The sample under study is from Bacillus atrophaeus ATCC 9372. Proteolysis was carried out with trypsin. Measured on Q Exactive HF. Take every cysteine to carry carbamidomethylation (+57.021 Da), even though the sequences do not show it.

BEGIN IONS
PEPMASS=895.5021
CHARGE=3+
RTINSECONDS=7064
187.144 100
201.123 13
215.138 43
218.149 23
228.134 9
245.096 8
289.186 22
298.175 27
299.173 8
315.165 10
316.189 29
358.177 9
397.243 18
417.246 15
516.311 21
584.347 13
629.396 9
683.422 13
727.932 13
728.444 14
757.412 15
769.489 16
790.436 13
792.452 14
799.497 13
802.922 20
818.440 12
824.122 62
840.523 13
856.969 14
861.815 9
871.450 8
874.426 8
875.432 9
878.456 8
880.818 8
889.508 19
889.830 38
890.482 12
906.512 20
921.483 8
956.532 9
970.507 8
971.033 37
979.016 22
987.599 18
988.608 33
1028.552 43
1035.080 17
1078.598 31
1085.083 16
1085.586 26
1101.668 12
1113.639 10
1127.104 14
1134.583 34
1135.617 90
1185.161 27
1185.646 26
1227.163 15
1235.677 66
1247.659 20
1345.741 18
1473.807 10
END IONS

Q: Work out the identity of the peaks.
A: a2 187.144 | y2-NH3 201.123 | b2 215.138 | y2 218.149 | internal VQ 228.134 | y3 289.186 | b3-H2O 298.175 | internal VQA 299.173 | internal TVN 315.165 | b3 316.189 | b4-H2O 397.243 | y4 417.246 | y5 516.311 | y6 629.396 | y13-H2O++ 683.422 | y14++ 727.932 | y22+++ 790.436 | y15++ 792.452 | y8 799.497 | y23+++ 824.122 | y16++ 856.969 | y24+++ 861.815 | precursor-NH3+++ 889.830 | y17++ 906.512 | b18-NH3++ 970.507 | y18++ 971.033 | b18++ 979.016 | b19++ 1028.552 | y19++ 1035.080 | y20++ 1078.598 | b20++ 1085.083 | b20++ isotope 1085.586 | y21-NH3++ 1127.104 | y21++ 1135.617 | y22++ 1185.161 | y23-NH3++ 1227.163 | y23++ 1235.677

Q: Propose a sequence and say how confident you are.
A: TITVNSKEVEEALRESVAVIVQAAK (near certain, 99%)